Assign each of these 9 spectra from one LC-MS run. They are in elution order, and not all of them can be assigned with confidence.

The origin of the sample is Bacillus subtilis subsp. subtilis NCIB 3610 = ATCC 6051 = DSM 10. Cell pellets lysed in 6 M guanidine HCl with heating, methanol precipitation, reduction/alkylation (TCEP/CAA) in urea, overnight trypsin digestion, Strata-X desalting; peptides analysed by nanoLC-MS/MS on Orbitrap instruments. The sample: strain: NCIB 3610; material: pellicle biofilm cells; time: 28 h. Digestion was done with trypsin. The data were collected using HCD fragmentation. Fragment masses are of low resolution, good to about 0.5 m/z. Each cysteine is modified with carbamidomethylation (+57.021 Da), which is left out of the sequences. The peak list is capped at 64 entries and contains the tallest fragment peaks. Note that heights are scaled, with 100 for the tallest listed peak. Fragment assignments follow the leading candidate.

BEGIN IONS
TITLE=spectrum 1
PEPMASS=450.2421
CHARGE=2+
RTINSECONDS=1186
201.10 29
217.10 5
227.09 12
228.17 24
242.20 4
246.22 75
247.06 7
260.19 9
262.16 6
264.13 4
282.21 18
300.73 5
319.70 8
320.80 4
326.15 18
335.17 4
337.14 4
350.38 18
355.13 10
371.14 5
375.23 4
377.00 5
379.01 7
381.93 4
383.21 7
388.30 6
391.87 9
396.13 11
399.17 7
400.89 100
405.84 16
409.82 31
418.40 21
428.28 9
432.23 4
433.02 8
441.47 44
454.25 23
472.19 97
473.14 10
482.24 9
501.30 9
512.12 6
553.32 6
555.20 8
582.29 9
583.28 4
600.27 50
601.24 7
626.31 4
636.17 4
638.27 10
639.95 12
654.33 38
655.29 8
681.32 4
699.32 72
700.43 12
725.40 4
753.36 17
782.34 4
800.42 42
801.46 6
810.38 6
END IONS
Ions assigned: {"260.19": "y2 +LK", "388.30": "y3 +Q", "501.30": "y4 +L", "638.27": "y5 +H", "262.16": "b2 +M[+15.9949]N", "399.17": "b3 +H", "512.12": "b4 +L", "753.36": "b6 +QL", "381.93": "b3-NH3", "441.47": "prec-H2O 2+"}
Best hit: M[+15.9949]NHLQLK - very likely, 90%

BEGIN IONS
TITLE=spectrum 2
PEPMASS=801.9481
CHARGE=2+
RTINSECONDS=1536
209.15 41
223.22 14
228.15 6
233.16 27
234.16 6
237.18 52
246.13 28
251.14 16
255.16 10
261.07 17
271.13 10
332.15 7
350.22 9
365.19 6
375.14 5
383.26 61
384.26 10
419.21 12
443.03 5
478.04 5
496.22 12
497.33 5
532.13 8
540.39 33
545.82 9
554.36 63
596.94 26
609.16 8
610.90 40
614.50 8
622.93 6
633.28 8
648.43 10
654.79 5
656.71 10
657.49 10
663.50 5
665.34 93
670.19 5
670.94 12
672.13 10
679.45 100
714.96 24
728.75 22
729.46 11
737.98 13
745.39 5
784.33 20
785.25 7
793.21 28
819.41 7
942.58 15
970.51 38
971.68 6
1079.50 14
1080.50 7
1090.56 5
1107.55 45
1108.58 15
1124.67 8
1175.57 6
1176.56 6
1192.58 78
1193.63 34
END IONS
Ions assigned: {"246.13": "y2 +VK", "383.26": "y3 +H", "496.22": "y4 +L", "633.28": "y5 +H", "819.41": "y7 +GE", "261.07": "b2 +LF", "375.14": "b3 +N", "784.33": "b7", "970.51": "b9 +GE", "1107.55": "b10 +H", "554.36": "b10 2+", "610.90": "b11 2+ +L", "679.45": "b12 2+ +H", "228.15": "y2-H2O", "365.19": "y3-H2O", "1090.56": "b10-NH3", "233.16": "a2", "1079.50": "a10", "793.21": "prec-H2O 2+", "384.26": "y3 13C", "785.25": "b7 13C", "971.68": "b9 13C", "1108.58": "b10 13C"}
Best hit: LFNGPVRGEHLHVK - toss-up, 50%; else LFNGPVRGEHIHVK - toss-up, 50%
I/L variants: identical fragment masses.

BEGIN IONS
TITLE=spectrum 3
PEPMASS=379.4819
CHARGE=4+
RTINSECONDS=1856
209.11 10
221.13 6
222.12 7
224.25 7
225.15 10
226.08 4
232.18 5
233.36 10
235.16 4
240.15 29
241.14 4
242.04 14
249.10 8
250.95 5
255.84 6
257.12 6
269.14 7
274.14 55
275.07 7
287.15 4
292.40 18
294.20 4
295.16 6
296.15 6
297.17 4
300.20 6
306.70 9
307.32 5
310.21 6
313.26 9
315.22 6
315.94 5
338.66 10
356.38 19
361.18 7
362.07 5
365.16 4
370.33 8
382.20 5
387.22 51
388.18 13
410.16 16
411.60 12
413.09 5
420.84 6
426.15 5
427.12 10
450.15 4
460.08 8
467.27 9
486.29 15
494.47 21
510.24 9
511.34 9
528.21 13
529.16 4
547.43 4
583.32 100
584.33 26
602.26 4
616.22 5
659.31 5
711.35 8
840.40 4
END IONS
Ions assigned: {"274.14": "y2 +VR", "387.22": "y3 +L", "486.29": "y4 +V", "583.32": "y5 +P", "292.40": "y5 2+", "711.35": "y6 +K", "356.38": "y6 2+", "840.40": "y7 +E", "420.84": "y7 2+", "494.47": "y8 2+ +F", "242.04": "b2 +KL", "313.26": "b3 +A", "427.12": "b4 +N", "528.21": "b5 +T", "338.66": "b6 2+ +F", "257.12": "y2-NH3", "225.15": "b2-NH3", "295.16": "b3-H2O", "296.15": "b3-NH3", "410.16": "b4-NH3", "510.24": "b5-H2O", "388.18": "y3 13C", "529.16": "b5 13C", "584.33": "y5 13C"}
Best hit: KLANTFEKPVLVR - near certain, 99%

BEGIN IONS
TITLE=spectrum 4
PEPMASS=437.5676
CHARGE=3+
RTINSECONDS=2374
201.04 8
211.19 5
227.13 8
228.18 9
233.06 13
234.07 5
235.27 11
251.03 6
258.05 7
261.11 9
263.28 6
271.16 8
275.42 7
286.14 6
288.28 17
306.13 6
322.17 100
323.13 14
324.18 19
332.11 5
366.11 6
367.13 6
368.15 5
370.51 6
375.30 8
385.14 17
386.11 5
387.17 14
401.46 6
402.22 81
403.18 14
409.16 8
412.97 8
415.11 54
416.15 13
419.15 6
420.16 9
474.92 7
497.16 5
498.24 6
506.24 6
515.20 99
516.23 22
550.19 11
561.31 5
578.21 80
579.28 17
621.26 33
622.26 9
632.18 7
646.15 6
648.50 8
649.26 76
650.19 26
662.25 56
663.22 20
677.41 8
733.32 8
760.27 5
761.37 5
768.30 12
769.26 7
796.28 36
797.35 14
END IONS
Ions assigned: {"288.28": "y2 +LR", "402.22": "y3 +N", "515.20": "y4 +L", "662.25": "y5 +F", "733.32": "y6 +A", "286.14": "b2 +RE", "415.11": "b3 +E", "578.21": "b4 +Y", "649.26": "b5 +A", "796.28": "b6 +F", "271.16": "y2-NH3", "385.14": "y3-NH3", "498.24": "y4-NH3", "632.18": "b5-NH3", "387.17": "a3", "550.19": "a4", "386.11": "y3-NH3 13C", "403.18": "y3 13C", "416.15": "b3 13C", "516.23": "y4 13C", "579.28": "b4 13C", "650.19": "b5 13C", "663.22": "y5 13C", "797.35": "b6 13C"}
Best hit: REEYAFLNLR - near certain, 99%

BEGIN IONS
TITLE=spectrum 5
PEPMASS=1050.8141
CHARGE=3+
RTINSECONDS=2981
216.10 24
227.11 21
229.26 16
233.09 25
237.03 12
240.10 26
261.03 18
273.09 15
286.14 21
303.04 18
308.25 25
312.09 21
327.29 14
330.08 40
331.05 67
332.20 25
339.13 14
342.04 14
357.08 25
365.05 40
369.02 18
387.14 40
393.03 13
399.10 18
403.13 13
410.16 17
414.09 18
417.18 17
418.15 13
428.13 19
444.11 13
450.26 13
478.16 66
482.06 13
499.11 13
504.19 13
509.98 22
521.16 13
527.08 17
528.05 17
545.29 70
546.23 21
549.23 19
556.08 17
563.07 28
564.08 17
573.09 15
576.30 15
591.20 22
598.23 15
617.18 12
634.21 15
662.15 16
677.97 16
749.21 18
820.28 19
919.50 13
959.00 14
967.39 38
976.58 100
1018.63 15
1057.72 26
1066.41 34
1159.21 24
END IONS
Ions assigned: {"418.15": "y3 +NER", "749.21": "y6 +AME", "820.28": "y7 +A", "967.39": "y8 +F", "1066.41": "y9 +V", "976.58": "y17 2+", "1159.21": "y20 2+ +TTY", "331.05": "b3 +IGC", "478.16": "b4 +M[+15.9949]", "591.20": "b5 +I", "662.15": "b6 +A", "286.14": "y2-H2O", "303.04": "a3", "634.21": "a6"}
Best hit: IGCM[+15.9949]IAATTTYPMTSKPEDVFAAMENER - very likely, 90%

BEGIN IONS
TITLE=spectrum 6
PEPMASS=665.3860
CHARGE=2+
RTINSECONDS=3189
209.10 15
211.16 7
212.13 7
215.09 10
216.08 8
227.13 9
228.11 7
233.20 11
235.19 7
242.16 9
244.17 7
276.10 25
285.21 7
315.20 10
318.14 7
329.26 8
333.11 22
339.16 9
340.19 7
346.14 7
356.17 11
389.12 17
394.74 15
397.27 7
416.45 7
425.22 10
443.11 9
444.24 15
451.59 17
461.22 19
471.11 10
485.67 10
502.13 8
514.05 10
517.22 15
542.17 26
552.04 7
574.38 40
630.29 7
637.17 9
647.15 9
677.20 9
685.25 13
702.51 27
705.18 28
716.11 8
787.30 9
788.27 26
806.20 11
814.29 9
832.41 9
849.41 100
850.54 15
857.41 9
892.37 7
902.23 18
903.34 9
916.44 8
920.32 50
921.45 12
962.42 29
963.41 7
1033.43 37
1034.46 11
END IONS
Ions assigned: {"276.10": "y2 +EK", "389.12": "y3 +I", "502.13": "y4 +L", "787.30": "y7 +ALT", "916.44": "y8 +E", "215.09": "b2 +LT", "397.27": "b4-NH3"}
Best hit: LTAQEALTLIEK - very likely, 90%

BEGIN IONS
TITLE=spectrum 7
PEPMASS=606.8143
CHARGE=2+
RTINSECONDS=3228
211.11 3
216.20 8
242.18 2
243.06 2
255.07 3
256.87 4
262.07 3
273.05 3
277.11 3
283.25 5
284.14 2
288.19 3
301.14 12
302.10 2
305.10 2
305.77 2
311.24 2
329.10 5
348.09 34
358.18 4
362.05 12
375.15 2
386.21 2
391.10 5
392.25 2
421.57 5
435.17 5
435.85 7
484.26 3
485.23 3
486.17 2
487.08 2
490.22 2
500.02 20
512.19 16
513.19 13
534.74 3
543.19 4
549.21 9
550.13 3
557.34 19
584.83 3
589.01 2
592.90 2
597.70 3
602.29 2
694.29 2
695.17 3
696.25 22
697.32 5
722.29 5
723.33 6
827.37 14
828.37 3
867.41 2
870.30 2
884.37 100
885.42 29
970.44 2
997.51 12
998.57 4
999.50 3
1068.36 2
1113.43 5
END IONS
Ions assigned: {"288.19": "y2 +IR", "435.17": "y3 +F", "549.21": "y4 +N", "696.25": "y5 +F", "827.37": "y6 +M", "884.37": "y7 +G", "997.51": "y8 +I", "534.74": "y9 2+ +A", "216.20": "b3 +GSA", "329.10": "b4 +I", "386.21": "b5 +G", "867.41": "y7-NH3", "311.24": "b4-H2O", "301.14": "a4", "358.18": "a5", "597.70": "prec-H2O 2+", "550.13": "y4 13C", "697.32": "y5 13C", "828.37": "y6 13C", "885.42": "y7 13C", "998.57": "y8 13C"}
Best hit: GSAIGMFNFIR - near certain, 99%

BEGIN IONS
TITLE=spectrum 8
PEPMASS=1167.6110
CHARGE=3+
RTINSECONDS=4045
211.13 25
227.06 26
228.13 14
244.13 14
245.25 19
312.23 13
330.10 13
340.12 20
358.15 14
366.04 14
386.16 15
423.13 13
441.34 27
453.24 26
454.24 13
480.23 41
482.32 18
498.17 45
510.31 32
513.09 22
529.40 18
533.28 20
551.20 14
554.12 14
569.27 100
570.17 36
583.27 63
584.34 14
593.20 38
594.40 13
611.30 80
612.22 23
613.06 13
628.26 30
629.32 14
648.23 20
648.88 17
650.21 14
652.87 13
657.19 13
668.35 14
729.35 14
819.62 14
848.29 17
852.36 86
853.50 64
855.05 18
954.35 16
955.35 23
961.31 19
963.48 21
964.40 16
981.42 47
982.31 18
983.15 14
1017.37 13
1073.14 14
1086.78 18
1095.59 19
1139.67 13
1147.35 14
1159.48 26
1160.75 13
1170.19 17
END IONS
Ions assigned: {"569.27": "y5", "668.35": "y6 +V", "852.36": "y8 +PS", "981.42": "y9 +E", "652.87": "y12 2+ +PLI", "498.17": "b5", "611.30": "b6 +I", "1139.67": "b12", "551.20": "y5-H2O", "963.48": "y9-H2O", "423.13": "b4-H2O", "480.23": "b5-H2O", "593.20": "b6-H2O", "583.27": "a6", "570.17": "y5 13C", "612.22": "b6 13C", "982.31": "y9 13C"}
Best hit: TPELGIPFVGGAVGYLSYDM[+15.9949]IPLIEPSVPSHTK - very likely, 90%

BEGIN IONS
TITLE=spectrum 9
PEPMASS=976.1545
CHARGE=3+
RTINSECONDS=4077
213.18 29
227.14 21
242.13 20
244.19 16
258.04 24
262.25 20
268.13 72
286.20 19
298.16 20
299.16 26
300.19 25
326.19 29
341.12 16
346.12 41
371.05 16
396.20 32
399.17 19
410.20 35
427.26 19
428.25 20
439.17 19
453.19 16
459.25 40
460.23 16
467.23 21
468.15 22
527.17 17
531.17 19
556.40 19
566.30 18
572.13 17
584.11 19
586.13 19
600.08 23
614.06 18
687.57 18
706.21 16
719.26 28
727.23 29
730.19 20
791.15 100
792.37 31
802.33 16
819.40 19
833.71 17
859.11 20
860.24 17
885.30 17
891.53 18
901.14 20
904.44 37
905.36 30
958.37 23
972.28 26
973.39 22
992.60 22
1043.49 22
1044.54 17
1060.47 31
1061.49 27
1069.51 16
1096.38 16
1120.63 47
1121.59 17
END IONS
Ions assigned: {"791.15": "y7", "396.20": "y7 2+", "904.44": "y8 +L", "1060.47": "y10 +GV", "298.16": "b3 +LPS", "706.21": "b6 +NFF", "819.40": "b7 +I", "410.20": "b7 2+", "1043.49": "y10-NH3", "802.33": "b7-NH3 or y15 2+", "1044.54": "y10-NH3 13C"}
Best hit: LPSNFFIWATM[+15.9949]NNADQGVLPLDTAFK - very likely, 90%